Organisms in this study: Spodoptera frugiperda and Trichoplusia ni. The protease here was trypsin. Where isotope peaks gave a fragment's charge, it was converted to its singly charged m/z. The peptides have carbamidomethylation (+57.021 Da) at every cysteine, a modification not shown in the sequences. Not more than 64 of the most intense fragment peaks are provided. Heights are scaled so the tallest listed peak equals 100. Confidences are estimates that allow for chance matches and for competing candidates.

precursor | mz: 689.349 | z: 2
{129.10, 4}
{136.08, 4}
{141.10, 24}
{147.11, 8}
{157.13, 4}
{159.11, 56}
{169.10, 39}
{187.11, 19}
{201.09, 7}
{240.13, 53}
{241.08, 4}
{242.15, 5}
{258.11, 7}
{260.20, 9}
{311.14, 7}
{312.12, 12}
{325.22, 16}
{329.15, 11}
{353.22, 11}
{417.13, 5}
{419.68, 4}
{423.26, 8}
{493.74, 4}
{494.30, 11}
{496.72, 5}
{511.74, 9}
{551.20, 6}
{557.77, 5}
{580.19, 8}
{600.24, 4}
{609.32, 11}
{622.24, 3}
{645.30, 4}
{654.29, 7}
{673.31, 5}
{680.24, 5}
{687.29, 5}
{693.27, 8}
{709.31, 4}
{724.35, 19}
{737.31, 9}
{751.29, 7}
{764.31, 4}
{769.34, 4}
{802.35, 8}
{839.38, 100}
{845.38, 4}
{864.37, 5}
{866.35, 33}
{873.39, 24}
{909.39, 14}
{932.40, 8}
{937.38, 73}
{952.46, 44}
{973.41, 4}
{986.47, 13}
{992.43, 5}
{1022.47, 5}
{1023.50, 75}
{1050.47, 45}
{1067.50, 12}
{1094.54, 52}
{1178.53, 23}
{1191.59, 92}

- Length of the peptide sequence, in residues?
  A total of 13 residues.

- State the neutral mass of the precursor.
  The value is 1376.683 Da, the product of (m/z − 1.00728) and 2.

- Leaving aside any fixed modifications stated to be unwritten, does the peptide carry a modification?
  The answer is yes: deamidation on N7.

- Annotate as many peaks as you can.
  129.10 y1-H2O | 136.08 immonium Y | 147.11 y1 | 159.11 a2 | 169.10 b2-H2O | 187.11 b2 | 240.13 internal PAA | 260.20 y2 | 353.22 internal PAAI | 417.13 internal N[+0.9840]DDA | 423.26 y3 | 494.30 y4 | 609.32 y5 | 724.35 y6 | 839.38 y7 | 952.46 y8 | 1023.50 y9 | 1094.54 y10 | 1191.59 y11

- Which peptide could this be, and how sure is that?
  SVPAAIN[+0.9840]DDAYLK
How sure: 0.99

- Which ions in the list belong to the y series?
  y1, y2, y3, y4, y5, y6, y7, y8, y9, y10 and y11.

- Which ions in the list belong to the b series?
  b2.